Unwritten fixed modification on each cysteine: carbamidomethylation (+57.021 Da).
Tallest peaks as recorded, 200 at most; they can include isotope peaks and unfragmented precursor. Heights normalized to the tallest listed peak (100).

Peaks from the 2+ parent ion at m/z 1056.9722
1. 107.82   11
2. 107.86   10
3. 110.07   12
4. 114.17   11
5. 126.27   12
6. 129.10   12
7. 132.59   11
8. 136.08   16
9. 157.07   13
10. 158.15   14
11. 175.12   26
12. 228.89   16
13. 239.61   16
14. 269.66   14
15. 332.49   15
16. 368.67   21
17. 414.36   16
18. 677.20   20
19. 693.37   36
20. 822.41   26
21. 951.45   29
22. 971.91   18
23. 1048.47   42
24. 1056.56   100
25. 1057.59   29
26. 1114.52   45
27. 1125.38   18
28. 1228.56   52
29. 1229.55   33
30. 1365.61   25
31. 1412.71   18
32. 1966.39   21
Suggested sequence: GLEGYNNHNYEEYGVQAR
Probability correct: 90%
Alternative assignments: none found
Chemical formula: C91H129N27O32
Calculated mass: 2111.9297 Da
Precursor mass error: +0.1 ppm
Intensity explained: 43%
Bond coverage: 8 of 17
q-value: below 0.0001
Observed mass: 2111.930 Da
Fragment assignments: 110.07 immonium H | 136.08 immonium Y | 175.12 y1 | 693.37 y6 | 822.41 y7 | 951.45 y8 | 971.91 y16^2+ | 1048.47 precursor-NH3^2+ | 1114.52 y9 | 1228.56 y10 | 1365.61 y11

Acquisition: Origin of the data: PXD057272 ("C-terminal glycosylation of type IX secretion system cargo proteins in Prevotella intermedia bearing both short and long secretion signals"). The origin of the sample is Prevotella intermedia ATCC 25611 = DSM 20706. Peptides were generated by digestion with trypsin. MS used: Orbitrap Fusion Lumos.